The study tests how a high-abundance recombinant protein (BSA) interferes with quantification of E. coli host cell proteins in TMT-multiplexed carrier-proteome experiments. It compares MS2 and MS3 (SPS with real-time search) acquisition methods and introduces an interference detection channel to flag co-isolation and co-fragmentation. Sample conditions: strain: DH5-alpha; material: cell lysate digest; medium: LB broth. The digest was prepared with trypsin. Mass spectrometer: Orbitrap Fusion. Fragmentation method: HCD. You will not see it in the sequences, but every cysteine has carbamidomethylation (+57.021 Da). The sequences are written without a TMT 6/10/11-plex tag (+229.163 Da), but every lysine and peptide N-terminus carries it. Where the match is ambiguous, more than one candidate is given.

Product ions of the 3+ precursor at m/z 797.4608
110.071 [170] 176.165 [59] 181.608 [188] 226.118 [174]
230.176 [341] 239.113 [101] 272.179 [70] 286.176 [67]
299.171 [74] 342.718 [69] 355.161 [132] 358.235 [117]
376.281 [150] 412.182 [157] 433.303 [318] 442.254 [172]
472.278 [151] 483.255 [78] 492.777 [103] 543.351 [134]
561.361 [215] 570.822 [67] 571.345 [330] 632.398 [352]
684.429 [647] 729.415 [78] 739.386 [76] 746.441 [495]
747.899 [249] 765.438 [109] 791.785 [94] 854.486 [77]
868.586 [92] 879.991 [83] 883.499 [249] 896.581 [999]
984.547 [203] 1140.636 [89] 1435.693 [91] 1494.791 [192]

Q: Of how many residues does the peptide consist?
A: Length: 18 residues.

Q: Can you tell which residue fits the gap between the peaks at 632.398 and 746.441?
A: Here the gap is 114.043, a match for asparagine (N) with its residue mass of 114.043.

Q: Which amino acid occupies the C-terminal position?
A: It is lysine (K).

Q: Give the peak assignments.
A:
110.07 immonium H
226.12 int. PQ
239.11 int. TH
355.16 int. PQE
358.24 b1
376.28 y1
412.18 int. PQEG
433.30 y2
442.25 y6 2+
472.28 b2
492.78 y7 2+
543.35 a3
561.36 y3
570.82 y9 2+
571.35 b3
632.40 y4
684.43 b4
729.42 y5-NH3
739.39 y12-NH3 2+
746.44 y5
747.90 y12 2+
791.79 precursor-NH3 3+
868.59 a6
879.99 b14 2+
883.50 y6
896.58 b6
984.55 y7
1140.64 y9
1494.79 y12

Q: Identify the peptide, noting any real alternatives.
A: QNVLLVPQEGVTHNAQGK - secure

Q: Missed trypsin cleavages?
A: Missed sites: 0.

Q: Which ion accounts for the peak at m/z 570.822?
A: For m/z 570.822, the assignment is y9 2+: the last 9 residues (GVTHNAQGK), charge 2+.